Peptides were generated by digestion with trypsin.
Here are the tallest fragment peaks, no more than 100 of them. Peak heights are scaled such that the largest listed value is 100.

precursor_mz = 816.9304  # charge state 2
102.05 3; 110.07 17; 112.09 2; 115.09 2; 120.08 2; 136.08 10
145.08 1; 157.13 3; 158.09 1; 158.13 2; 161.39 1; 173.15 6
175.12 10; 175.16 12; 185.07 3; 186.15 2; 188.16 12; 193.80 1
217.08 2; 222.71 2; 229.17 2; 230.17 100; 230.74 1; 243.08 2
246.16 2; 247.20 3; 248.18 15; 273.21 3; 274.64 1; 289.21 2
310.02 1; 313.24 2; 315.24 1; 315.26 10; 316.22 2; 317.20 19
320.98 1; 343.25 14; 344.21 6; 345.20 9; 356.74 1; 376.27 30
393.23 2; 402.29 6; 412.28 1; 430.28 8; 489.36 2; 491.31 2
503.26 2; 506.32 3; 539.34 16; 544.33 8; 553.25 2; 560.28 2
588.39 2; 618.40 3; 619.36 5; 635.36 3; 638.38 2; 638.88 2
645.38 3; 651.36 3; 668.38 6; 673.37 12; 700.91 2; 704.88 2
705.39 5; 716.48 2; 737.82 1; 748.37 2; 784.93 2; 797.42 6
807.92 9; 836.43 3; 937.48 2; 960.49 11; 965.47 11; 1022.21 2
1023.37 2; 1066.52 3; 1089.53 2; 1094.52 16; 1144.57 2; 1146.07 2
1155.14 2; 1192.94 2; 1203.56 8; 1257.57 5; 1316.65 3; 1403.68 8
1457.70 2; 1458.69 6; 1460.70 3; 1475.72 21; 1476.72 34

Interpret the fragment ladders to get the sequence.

The 2+ precursor ion, m/z 816.9304, has neutral mass 1631.846 Da.

The y ions, taken from the C-terminus, build up from water plus a proton (19.018):
y1 376.27: +357.25 = K(+229.16)
y2 539.34: +163.07 = Y
y3 668.38: +129.04 = E
y4 797.42: +129.04 = E
y5 960.49: +163.07 = Y
y6 1089.53: +129.04 = E
y7 1203.56: +114.03 = N
y8 1316.65: +113.09 = L/I
Last y ion to MH+: 316.20 = S with the terminal +229.16

b series, reading in from the N-terminus, initial value a proton (1.007):
b1 317.20: +316.19 = S with the terminal +229.16
b2 430.28: +113.08 = L/I
b3 544.33: +114.05 = N
b4 673.37: +129.04 = E
b5 836.43: +163.06 = Y
b6 965.47: +129.04 = E
b7 1094.52: +129.05 = E
b8 1257.57: +163.05 = Y
MH+ less water exceeds the last b ion by 357.27, corresponding to K(+229.16)

With a calculated mass of 1631.845 Da, (+229.16)-SLNEYEEYK(+229.16) is the matched peptide. Telling L from I takes more than these masses.

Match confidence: 99%
Ion assignments:
- 102.05: imm(E)
- 136.08: imm(Y)
- 230.17: whole tag
- 289.21: a1
- 317.20: b1
- 376.27: y1
- 402.29: a2
- 412.28: b2-18
- 430.28: b2
- 539.34: y2
- 544.33: b3
- 645.38: a4
- 651.36: y3-17
- 668.38: y3
- 673.37: b4
- 797.42: y4
- 807.92: prec-18^2
- 836.43: b5
- 937.48: a6
- 960.49: y5
- 965.47: b6
- 1066.52: a7
- 1089.53: y6
- 1094.52: b7
- 1203.56: y7
- 1257.57: b8
- 1316.65: y8